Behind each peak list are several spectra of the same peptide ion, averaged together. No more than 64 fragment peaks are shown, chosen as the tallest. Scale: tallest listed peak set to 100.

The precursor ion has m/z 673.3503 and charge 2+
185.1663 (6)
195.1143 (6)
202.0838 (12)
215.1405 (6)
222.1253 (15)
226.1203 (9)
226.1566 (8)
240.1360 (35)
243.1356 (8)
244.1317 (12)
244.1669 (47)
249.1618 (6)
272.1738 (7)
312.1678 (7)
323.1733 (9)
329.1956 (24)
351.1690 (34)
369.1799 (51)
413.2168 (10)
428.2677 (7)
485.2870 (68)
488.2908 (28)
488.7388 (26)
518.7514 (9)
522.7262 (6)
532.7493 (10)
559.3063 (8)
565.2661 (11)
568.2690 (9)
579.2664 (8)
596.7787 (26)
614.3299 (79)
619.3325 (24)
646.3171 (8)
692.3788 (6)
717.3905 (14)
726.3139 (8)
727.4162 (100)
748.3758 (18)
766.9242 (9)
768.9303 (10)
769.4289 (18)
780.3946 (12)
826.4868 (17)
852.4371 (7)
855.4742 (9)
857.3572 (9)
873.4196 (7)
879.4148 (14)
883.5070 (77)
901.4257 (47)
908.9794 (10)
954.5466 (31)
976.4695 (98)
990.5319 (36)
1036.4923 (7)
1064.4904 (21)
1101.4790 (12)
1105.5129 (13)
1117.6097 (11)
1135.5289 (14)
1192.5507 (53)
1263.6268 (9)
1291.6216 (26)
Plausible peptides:
- PMYAGVIEGVGPR	high, 98%
Theoretical neutral mass: 1344.6860 Da
Bond coverage: 10 of 12
From protein: tRNA uridine 5-carboxymethylaminomethyl modification enzyme MnmG (mnmG, P0A6U3)
Position in protein: 263-275
Order not shown by the fragments: P1-M2, P12-R13
Assigned peaks:
  727.4162 y7
  614.3299 y6
  883.5070 y9
  485.2870 y5
  954.5466 y10
  329.1956 y3
  826.4868 y8
  1117.6097 y11
  559.3063 y11++
  428.2677 y4
  312.1678 y3-NH3
  272.1738 y2

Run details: The sample comes from Escherichia coli. The technique used to fragment the peptides was HCD.